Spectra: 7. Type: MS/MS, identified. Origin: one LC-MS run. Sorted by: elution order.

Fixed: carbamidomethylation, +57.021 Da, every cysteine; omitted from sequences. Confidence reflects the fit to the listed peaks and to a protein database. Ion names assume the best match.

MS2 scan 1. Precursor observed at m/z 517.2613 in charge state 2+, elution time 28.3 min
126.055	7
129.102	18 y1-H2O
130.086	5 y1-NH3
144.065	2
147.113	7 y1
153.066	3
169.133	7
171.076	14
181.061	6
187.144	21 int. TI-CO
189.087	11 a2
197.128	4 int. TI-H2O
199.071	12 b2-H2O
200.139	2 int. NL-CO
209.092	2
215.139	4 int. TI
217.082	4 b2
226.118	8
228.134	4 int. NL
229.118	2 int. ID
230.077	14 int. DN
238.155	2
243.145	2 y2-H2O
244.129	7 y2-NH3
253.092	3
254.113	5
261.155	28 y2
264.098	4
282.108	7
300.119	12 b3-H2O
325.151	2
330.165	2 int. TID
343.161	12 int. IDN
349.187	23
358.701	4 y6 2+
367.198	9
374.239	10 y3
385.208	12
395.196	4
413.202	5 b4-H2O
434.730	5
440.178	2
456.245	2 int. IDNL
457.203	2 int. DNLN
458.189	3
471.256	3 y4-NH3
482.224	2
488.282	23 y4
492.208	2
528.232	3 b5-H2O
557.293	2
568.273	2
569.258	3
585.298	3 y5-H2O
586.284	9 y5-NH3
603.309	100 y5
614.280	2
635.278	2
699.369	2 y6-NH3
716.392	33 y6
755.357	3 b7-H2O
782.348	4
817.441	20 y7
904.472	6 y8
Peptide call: ESTIDNLNK
Probability correct: 0.99
Modifications: none
Bond coverage: 8 of 8
Protein match: Glutaminyl-peptide cyclotransferase (QPCT, Q16769)

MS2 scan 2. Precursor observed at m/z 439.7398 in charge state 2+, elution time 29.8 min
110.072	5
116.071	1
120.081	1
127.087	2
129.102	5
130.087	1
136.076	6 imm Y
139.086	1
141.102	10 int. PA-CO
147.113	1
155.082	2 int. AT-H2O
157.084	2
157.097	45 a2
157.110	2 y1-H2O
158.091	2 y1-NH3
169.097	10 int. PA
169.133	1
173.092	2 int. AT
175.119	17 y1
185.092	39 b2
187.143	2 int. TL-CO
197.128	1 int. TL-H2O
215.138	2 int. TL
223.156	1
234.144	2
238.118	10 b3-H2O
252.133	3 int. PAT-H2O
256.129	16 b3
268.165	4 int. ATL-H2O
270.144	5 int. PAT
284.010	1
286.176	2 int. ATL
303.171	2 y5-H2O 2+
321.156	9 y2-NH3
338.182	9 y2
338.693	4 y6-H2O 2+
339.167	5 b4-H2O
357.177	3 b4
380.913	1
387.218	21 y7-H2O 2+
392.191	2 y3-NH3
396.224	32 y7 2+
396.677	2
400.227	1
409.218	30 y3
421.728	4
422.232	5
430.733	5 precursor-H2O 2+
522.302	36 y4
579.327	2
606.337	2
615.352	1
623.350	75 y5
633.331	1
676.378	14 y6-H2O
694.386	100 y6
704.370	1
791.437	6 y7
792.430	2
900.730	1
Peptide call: SPATLAYR
Probability correct: 0.99
Modifications: none
Bond coverage: 7 of 7
Protein match: Cytosolic Fe-S cluster assembly factor NUBP1 (NUBP1, P53384)

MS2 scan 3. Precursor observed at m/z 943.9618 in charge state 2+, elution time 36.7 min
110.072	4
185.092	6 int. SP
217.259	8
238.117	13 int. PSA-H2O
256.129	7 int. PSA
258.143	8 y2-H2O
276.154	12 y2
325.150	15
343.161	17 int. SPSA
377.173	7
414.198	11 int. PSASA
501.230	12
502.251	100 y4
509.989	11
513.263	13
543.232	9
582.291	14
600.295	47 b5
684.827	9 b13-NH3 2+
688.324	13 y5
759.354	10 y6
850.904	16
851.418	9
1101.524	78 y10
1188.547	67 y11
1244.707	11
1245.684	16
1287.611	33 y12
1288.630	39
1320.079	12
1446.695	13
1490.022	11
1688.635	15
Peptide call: (ac)-WASRGVSPSASAWPEEK
Probability correct: 0.90
Modifications: acetylation on the N-terminus
Bond coverage: 7 of 16
Protein match: Glutaminyl-peptide cyclotransferase (QPCT, Q16769)

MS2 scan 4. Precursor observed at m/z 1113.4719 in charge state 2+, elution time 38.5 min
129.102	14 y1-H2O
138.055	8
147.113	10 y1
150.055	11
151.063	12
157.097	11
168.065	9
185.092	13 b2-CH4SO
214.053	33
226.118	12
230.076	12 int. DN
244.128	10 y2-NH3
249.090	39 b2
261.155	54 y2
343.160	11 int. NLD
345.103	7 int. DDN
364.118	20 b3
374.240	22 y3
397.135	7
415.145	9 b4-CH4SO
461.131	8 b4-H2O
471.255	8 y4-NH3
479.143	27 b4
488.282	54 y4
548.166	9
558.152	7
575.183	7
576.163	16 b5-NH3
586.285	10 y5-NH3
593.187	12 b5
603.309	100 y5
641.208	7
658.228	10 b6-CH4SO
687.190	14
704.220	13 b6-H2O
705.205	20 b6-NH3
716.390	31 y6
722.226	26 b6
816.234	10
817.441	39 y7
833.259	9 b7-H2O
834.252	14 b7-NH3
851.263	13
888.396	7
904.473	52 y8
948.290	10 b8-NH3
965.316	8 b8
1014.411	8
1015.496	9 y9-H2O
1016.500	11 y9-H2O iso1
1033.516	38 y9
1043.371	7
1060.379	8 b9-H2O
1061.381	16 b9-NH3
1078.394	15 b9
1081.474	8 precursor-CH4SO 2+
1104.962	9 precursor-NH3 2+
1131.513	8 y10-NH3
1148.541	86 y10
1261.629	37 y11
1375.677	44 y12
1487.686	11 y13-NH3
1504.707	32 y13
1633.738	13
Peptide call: TM(ox)DDNEENLDESTIDNLNK
Probability correct: 0.99
Modifications: oxidation on M2
Bond coverage: 17 of 18
Protein match: Glutaminyl-peptide cyclotransferase (QPCT, Q16769)

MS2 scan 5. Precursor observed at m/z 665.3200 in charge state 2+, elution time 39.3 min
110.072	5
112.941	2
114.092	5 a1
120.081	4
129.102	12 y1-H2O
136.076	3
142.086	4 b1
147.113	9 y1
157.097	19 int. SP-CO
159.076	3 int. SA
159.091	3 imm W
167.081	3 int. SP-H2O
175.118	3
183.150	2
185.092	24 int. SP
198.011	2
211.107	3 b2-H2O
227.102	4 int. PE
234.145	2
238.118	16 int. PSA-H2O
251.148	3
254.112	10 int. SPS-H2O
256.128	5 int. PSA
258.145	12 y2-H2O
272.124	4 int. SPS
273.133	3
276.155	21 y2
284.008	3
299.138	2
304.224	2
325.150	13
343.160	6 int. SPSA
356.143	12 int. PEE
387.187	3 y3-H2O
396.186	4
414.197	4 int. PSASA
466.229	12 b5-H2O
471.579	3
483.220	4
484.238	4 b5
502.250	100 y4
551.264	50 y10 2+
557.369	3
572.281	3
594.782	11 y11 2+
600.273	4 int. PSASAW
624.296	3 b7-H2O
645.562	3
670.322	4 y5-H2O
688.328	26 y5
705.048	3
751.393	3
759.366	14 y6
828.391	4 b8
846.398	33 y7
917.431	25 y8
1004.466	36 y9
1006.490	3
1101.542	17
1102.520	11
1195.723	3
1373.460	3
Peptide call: (ac)-VSPSASAWPEEK
Probability correct: 0.99
Modifications: acetylation on the N-terminus
Bond coverage: 10 of 11
Protein match: Glutaminyl-peptide cyclotransferase (QPCT, Q16769)

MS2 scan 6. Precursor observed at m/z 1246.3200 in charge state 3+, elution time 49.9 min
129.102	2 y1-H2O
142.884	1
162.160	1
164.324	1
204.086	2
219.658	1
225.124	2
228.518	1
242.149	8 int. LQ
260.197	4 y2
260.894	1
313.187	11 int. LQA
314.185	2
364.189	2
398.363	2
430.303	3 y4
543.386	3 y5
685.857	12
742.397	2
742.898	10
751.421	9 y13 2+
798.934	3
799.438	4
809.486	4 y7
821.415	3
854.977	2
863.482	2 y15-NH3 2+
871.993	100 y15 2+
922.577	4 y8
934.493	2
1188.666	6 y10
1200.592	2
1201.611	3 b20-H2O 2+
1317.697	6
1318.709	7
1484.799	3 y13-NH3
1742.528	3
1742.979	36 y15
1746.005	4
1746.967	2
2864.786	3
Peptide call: PTFPNFFPNSARWFERLQAIEHELHELGLLK
Probability correct: 0.90
Modifications: none
Bond coverage: 8 of 30
Protein match: Glutaminyl-peptide cyclotransferase (QPCT, Q16769)

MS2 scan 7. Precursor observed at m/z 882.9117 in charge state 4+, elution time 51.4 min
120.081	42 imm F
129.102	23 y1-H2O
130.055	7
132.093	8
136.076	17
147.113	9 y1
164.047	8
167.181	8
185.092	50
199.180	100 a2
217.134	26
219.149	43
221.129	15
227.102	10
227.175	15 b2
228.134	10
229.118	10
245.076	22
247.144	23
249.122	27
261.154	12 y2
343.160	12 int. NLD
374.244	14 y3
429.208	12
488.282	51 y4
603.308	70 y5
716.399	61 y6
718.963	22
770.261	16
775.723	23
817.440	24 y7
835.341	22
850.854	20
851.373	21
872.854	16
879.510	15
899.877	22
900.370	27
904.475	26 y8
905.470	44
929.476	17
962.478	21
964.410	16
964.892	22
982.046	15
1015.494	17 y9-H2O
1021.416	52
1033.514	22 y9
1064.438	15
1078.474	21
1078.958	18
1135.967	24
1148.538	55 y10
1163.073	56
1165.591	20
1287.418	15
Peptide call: LIPSPFPEVWHTM(ox)DDNEENLDESTIDNLNK
Probability correct: 0.90
Modifications: oxidation on M13
Bond coverage: 11 of 29
Protein match: Glutaminyl-peptide cyclotransferase (QPCT, Q16769)

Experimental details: This sample is of Homo sapiens origin. Fragmentation technique: HCD.